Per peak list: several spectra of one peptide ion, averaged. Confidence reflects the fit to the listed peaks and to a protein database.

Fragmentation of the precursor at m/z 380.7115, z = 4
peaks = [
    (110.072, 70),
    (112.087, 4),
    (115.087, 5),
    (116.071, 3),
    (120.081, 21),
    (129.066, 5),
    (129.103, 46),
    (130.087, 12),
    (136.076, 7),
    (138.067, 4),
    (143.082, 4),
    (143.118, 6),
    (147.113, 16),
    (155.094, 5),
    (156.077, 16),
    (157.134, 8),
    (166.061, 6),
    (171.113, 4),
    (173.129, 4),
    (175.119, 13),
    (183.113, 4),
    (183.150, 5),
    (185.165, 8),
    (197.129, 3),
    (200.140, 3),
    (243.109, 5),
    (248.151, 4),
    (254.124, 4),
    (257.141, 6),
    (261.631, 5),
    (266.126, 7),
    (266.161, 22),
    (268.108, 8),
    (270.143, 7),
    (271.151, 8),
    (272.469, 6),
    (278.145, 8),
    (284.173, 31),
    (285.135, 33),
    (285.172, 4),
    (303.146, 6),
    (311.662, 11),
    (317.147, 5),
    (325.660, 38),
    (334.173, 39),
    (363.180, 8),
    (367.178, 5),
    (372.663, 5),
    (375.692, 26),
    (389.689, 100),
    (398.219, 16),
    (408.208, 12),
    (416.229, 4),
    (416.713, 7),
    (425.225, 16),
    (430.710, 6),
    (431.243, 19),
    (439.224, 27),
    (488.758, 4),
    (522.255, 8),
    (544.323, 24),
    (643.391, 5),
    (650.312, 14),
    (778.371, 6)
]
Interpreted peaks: 389.689 (b6^2), 110.072 (imm. H), 129.103 (y1-H2O), 325.660 (b5^2), 285.135 (internal FH), 284.173 (y2), 439.224 (b7^2), 544.323 (y4), 266.161 (y2-H2O), 120.081 (imm. F), 431.243 (y3), 398.219 (internal LFH), 147.113 (y1), 650.312 (b5), 130.087 (y1-NH3), 408.208 (b3), 271.151 (b2), 522.255 (b4), 430.710 (b7-NH3^2), 778.371 (b6), 257.141 (internal FH-CO), 643.391 (y5), 261.631 (b4^2), 317.147 (b5-NH3^2), 243.109 (internal NQ), 285.172 (y2 iso1), 112.087 (imm. R-NH3), 254.124 (b2-NH3), 488.758 (b8^2)
Peptide call: NRHNQQVVLFHK
Confidence: 99%
Not ruled out: -
PTMs: none
Molecular formula: C67H106N24O17
Theoretical neutral mass: 1518.8168 Da
Share of listed intensity explained: 67%
Taxon: Escherichia coli

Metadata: Sample: Escherichia coli. The peptide ions were fragmented by HCD.